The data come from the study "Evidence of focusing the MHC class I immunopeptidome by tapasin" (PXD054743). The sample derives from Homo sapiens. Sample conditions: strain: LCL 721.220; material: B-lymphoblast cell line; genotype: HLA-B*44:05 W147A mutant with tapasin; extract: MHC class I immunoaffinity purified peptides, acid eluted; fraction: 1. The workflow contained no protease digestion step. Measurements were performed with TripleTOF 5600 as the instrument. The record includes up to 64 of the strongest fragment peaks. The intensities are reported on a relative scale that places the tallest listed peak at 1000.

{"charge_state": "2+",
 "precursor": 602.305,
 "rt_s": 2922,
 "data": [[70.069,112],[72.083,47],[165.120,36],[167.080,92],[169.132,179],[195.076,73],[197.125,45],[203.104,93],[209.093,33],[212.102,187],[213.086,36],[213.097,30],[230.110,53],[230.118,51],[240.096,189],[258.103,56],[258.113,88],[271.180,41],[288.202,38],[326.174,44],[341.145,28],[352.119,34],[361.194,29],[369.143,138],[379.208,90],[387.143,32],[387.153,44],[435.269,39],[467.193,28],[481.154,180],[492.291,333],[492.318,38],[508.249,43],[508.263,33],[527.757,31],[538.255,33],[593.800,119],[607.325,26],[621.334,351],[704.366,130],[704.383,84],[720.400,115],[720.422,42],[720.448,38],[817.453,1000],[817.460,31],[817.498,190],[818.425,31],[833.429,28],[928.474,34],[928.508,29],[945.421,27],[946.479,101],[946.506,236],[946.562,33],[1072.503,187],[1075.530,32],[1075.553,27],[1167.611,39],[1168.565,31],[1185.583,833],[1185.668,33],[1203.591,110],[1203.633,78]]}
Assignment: QEEPVEGFRI
Confidence: 0.99
Other contenders: none found
Elemental formula: C53H82N14O18; Calculated monoisotopic mass: 1202.5932 Da; From protein: Ubiquitin-conjugating enzyme E2 R2 (UBE2R2, Q712K3); Protein's organism: Homo sapiens; Observed mass: 1202.595 Da; Order not shown by the fragments: none
Peak annotations:
288.202	y2
435.269	y3
492.291	y4
621.334	y5
720.400	y6
817.460	y7
946.506	y8
1075.553	y9
258.113	b2
387.153	b3
1072.503	b9
271.180	y2-NH3
928.474	y8-H2O
240.096	b2-H2O
369.143	b3-H2O
527.757	b9-H2O 2+
230.110	a2
593.800	p-NH3 2+
1203.591	p
72.083	immonium V